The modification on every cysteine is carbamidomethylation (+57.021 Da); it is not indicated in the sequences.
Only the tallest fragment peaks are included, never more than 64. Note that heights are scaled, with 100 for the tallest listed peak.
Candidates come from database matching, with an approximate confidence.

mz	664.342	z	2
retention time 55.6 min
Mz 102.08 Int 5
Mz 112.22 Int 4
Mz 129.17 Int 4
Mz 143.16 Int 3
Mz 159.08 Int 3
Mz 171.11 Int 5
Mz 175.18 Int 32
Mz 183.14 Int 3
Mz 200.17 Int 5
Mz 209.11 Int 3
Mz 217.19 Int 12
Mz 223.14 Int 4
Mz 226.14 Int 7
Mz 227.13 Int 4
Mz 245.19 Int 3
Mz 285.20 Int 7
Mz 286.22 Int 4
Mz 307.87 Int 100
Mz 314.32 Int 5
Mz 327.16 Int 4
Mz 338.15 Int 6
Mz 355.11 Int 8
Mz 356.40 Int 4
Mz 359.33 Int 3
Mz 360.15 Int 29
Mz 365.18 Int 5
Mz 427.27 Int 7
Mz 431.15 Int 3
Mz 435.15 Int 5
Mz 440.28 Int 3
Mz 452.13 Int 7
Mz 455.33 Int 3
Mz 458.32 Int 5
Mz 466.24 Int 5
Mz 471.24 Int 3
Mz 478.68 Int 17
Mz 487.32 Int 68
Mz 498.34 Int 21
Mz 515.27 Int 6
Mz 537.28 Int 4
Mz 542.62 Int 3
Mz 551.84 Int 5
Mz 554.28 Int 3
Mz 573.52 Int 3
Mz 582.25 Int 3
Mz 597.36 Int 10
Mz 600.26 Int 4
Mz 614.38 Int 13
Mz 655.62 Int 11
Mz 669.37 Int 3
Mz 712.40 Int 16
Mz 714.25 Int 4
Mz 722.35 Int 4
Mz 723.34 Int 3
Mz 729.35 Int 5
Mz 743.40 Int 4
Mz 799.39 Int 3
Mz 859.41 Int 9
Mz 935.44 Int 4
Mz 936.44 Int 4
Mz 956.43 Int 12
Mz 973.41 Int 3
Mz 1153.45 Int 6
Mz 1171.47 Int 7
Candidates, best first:
- (-18.01)-ENEPFDVALRR (0.85)
Formula: C58H90N18O18
Share of listed intensity explained: 65%
Bond coverage: 7 of 10
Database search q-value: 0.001
Observed mass: 1326.669 Da
Order not shown by the fragments: E1-N2, A8-R10
Labelled peaks:
175.18: y1
209.11: b2-NH3
226.14: b2
307.87: y5++
327.16: a3
338.15: b3-NH3
355.11: b3
365.18: y6++
427.27: y3-NH3
435.15: b4-NH3
452.13: b4
487.32: y8++
498.34: y4-NH3
515.27: y4
551.84: y9++
582.25: b5-NH3
597.36: y5-NH3
614.38: y5
655.62: precursor-H2O++
712.40: y6-NH3
714.25: b6
729.35: y6
859.41: y7-NH3
956.43: y8-NH3
1153.45: b10

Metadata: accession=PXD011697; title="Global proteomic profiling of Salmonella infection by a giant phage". Derived from Salmonella phage SPN3US. Digestion was done with trypsin. The instrument used was Orbitrap Fusion Lumos. Low-resolution MS/MS; allow 0.5 m/z on fragment masses.